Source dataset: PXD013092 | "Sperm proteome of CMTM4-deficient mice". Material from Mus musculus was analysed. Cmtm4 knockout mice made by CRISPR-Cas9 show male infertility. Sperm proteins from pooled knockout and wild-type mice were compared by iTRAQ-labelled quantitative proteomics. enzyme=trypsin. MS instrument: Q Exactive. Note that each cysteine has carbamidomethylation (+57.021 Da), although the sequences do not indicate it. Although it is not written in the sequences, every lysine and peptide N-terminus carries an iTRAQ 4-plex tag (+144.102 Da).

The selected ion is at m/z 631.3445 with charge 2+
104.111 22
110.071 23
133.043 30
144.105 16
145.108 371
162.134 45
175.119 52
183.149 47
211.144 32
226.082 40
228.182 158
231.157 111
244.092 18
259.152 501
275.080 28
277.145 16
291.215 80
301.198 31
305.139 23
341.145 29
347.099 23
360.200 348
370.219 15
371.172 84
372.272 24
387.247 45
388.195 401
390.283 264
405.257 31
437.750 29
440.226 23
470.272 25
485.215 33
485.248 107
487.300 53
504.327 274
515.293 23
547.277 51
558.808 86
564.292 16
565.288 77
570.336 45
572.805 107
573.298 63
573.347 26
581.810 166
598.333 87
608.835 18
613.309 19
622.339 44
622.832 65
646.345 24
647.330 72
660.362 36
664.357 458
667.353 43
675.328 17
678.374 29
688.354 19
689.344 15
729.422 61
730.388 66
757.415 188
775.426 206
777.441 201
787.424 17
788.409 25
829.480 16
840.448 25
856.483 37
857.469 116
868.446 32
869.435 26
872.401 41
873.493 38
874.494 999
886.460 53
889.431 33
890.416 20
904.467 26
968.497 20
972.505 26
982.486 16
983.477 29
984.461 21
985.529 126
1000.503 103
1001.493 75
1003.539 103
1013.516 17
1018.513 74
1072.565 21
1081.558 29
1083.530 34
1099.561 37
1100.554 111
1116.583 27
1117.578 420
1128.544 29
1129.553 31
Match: NEPLCNKV
Estimated confidence: very strong, 99%
Mods: only the fixed ones; Chemical formula: C48[13C]6H92N14[15N]2O16S; Calculated mass: 1260.6740 Da; Mass error: +0.4 ppm; Share of listed intensity explained: 64%; Species: Mus musculus
Fragment matches: y6 874.494, b1 259.152, y4 664.357, b2 388.195, intact tag 145.108, a2 360.200, y3 504.327, y2 390.283, y5 777.441, internal PLCNK 757.415, y7-H2O 985.529, y6-NH3 857.469, a1 231.157, b3 485.248, b7++ 572.805, y7 1003.539, b4 598.333, b2-NH3 371.172, y4-NH3 647.330, parent-NH3++ 622.832, y3-NH3 487.300, internal CNK 547.277, internal PL-CO 183.149, a4 570.336, internal NK 387.247, parent-H2O++ 622.339, b6 872.401, internal LCNK 660.362, internal PLCN 485.215, internal PL 211.144, imm C(cam) 133.043, y6++ 437.750, internal CN 275.080, y2-H2O 372.272, y4-H2O 646.345, b7-NH3++ 564.292